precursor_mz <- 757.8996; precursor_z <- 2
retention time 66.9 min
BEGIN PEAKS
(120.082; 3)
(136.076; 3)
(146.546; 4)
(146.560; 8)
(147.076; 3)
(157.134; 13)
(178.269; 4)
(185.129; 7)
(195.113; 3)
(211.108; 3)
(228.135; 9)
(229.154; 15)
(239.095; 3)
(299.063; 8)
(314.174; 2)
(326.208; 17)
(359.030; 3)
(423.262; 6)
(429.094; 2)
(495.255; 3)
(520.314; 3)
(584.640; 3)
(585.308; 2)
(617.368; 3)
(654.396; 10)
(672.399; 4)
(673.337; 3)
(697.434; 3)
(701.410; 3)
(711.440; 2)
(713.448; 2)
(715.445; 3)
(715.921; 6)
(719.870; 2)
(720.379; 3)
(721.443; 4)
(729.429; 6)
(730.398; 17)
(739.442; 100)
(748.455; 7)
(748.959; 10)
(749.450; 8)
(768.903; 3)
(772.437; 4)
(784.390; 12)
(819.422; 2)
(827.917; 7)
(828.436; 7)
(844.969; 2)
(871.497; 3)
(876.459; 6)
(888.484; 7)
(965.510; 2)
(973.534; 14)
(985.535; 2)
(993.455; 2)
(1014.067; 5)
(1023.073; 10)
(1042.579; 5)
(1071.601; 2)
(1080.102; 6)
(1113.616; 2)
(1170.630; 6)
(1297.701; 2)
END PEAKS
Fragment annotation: y1 147.076 | y6 701.410 | y7 772.437 | y8 871.497 | y9 985.535 | y10 1042.579 | y11 1113.616 | y12 1170.630 | b14 1297.701 | y3-NH3 314.174 | y15-H2O++ 720.379
Peptide: GSSLGAGNVADRVLAQ
Estimated probability: 0.90
Runners-up: none found
Mods: none; Molecular formula: C62H107N21O23; Mass error: -0.1 ppm; Intensity explained: 8%; Protein match: ATPase family gene 2 protein homolog A (AFG2A, Q8NB90); Position in protein: 737-752; Measured neutral mass: 1513.785 Da; Residues the ladder does not order: G1-L4, D11-L14

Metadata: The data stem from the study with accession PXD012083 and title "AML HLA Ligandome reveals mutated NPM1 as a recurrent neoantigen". Sample organism: Homo sapiens. Conditions of this sample: clinical group: acute myeloid leukemia; extract: HLA-bound peptides (immunoprecipitation). Digestion: none; peptides measured without protease treatment. Peptides were fragmented with HCD.